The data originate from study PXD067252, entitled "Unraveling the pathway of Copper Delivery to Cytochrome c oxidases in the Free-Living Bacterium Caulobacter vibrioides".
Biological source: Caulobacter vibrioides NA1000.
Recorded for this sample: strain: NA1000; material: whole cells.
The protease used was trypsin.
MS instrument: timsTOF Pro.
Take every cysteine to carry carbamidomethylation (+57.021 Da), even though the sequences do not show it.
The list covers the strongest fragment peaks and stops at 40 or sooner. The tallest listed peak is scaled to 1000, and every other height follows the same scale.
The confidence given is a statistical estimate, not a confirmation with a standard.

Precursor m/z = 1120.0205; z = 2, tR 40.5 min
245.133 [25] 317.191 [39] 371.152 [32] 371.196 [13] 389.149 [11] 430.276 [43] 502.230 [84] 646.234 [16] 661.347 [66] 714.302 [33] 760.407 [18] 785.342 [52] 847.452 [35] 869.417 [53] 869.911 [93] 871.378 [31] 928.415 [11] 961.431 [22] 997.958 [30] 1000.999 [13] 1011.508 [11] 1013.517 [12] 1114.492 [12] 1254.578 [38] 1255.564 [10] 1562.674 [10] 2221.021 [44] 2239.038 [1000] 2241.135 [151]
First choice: LMAADPDASLEDYSVCALAAR, very high, 99%
Mods: only the fixed ones
Molecular formula: C94H151N25O34S2
Monoisotopic mass: 2238.0297 Da
Mass error: -1.4 ppm
Bond coverage: 11 of 20
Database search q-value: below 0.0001
Protein match: Pyridine nucleotide-disulfide oxidoreductase (CCNA_01598, A0A0H3C8H6)
Taxon: Caulobacter vibrioides
Order not fixed by the main ion series: L1-M2, A3-D5, P6-D7, S9-L10, D12-Y13, C16-A17, A19-R21
Peak annotations: 245.133 is b2 | 317.191 is y3 | 371.152 is internal PDAS | 389.149 is internal MAAD | 430.276 is y4 | 502.230 is b5 | 661.347 is y6 | 714.302 is b7 | 760.407 is y7 | 785.342 is b8 | 847.452 is y8 | 869.417 is y16++ | 869.911 is y16++ 13C | 997.958 is y19++ | 1114.492 is b11 | 1254.578 is y11 | 2239.038 is parent